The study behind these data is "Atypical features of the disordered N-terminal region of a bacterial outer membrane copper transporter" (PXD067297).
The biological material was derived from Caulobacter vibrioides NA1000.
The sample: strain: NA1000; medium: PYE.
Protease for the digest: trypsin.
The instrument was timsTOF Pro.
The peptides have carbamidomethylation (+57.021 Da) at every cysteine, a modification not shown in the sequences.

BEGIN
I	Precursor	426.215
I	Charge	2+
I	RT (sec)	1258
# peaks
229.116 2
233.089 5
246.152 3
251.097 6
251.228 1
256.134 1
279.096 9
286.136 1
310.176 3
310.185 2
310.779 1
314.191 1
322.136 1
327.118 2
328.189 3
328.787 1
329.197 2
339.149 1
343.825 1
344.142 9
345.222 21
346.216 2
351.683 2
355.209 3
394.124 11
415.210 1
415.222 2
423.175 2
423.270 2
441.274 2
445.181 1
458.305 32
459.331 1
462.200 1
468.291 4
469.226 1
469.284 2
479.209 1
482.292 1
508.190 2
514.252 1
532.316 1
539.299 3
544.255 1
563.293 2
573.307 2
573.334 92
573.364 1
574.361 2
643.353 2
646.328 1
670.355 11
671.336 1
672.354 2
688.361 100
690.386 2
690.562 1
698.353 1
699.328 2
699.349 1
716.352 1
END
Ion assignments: y6 at 688.361, y5 at 573.334, y4 at 458.305, y3 at 345.222, b3 at 394.124, y6-H2O at 670.355, int. DDL at 344.142, b2 at 279.096, a2 at 251.097, y2 at 246.152, int. DL at 229.116, y4-NH3 at 441.274, y6-NH3 at 671.336
Proposed peptides: {"YDDLVAR": "99%"}
Formula: C37H58N10O13; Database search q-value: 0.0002; Protein's organism: Caulobacter vibrioides